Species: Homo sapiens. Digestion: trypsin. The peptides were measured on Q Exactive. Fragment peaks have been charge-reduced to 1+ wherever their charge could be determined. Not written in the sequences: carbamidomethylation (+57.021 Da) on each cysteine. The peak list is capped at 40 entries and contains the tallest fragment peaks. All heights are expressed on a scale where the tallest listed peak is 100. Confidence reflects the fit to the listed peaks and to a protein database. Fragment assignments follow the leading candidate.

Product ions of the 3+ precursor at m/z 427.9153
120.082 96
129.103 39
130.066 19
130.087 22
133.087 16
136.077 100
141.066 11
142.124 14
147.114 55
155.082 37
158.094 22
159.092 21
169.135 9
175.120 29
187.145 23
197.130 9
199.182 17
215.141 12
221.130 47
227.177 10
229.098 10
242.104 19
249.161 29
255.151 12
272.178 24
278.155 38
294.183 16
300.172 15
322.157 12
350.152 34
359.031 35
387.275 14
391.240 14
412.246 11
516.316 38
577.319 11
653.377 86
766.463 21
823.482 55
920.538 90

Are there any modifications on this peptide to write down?
No modifications to list.

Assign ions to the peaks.
| m/z | ion |
|---|---|
| 175.120 | y1 |
| 387.275 | y3 |
| 516.316 | y4 |
| 653.377 | y5 |
| 766.463 | y6 |
| 823.482 | y7 |
| 412.246 | y7++ |
| 920.538 | y8 |
| 215.141 | b2 |
| 158.094 | y1-NH3 |
| 197.130 | b2-H2O |
| 187.145 | a2 |
| 155.082 | internal PG |
| 120.082 | imm F |

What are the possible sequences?
1) ITFPGLHELVR: 99%

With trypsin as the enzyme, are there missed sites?
No, none.